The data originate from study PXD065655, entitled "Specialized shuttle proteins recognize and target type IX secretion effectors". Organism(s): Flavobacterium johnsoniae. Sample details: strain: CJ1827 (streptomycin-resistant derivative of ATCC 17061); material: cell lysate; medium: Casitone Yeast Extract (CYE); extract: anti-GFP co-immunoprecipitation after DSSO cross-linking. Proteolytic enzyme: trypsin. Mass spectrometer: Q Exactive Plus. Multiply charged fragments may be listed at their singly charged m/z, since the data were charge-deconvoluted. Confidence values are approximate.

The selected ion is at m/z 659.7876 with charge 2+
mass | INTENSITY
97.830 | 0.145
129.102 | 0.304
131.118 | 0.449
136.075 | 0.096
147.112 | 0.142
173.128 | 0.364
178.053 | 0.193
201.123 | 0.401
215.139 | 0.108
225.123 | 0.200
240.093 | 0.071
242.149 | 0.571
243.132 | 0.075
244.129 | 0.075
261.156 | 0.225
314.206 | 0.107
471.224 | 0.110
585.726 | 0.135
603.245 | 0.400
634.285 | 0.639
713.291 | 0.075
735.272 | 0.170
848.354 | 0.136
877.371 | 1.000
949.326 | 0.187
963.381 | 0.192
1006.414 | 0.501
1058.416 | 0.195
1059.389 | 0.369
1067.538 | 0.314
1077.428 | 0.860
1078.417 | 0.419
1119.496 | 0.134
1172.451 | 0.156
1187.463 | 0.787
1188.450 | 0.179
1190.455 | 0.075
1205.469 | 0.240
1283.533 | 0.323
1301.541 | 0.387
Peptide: IQNDIYC(+57.02)ENK and a sodium ion in place of a proton (+21.982 Da), position not fixed by the fragments, probability 90%
Organism: Flavobacterium johnsoniae
Matched peaks:
- y1 +K, 147.112
- y2 +N, 261.156
- y5 +YC(+57.02)E(+21.98), 735.272
- y6 +I, 848.354
- y7 +D, 963.381
- y8 +N, 1077.428
- y9(2+) +Q, 603.245
- b2 +IQ, 242.149
- b8, 1058.416
- b9 +N, 1172.451
- y1-H2O, 129.102
- y2-NH3, 244.129
- y9-H2O, 1187.463
- y9-NH3, 1188.450
- b2-NH3, 225.123
- imm Y, 136.075